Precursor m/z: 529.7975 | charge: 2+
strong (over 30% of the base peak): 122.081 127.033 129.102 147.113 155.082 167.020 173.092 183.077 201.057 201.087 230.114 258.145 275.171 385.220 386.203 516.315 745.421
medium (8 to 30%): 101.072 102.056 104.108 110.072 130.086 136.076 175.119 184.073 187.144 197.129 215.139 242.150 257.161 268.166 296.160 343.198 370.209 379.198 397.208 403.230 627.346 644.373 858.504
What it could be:
1) EAITQLQQK (very high)
Error: +3.5 ppm
Share of listed intensity explained: 71%
Bond coverage: 7 of 8
Observed mass: 1057.580 Da
Marked peaks:
745.421 → y6
201.087 → b2
173.092 → a2
516.315 → y4
230.114 → int TQ
129.102 → y1-H2O
183.077 → b2-H2O
386.203 → y3-NH3
147.113 → y1
258.145 → y2-NH3
385.220 → y3-H2O
275.171 → y2
644.373 → y5
627.346 → y5-NH3
397.208 → b4-H2O
130.086 → y1-NH3
215.139 → int IT
257.161 → y2-H2O
403.230 → y3
343.198 → int ITQ
102.056 → a1
242.150 → int QL
101.072 → immonium Q
858.504 → y7
370.209 → int QLQ
296.160 → b3-H2O
197.129 → int IT-H2O
187.144 → int IT-CO

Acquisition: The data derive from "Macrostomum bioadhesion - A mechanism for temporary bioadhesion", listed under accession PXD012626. Derived from Macrostomum lignano. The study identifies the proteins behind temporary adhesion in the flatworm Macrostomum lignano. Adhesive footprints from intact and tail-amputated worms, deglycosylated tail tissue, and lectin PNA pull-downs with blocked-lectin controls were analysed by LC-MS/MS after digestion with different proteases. The sample: strain: DV1. The enzyme used for digestion was trypsin. MS2 spectra: HCD, acquired on Q Exactive.